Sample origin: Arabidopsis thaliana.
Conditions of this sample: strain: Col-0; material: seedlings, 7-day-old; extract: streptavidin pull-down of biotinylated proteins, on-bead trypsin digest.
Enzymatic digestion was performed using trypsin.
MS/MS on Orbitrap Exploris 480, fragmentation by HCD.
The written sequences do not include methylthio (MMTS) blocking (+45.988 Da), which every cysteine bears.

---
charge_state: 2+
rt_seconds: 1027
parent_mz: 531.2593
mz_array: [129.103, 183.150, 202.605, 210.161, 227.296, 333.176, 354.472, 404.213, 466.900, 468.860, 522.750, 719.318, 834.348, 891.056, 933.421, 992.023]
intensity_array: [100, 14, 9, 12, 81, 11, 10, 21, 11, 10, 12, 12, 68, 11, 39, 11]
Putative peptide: KVDGEEAGEK
Confidence: 99%
Alternative assignments: none in contention
Chemical formula: C43H72N12O19 | Cleavages seen: 5 of 9 | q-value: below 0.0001
Annotation:
- y1-H2O, 129.103
- b2-H2O, 210.161
- y3, 333.176
- y4, 404.213
- precursor-NH3++, 522.750
- y7, 719.318
- y8, 834.348
- y9, 933.421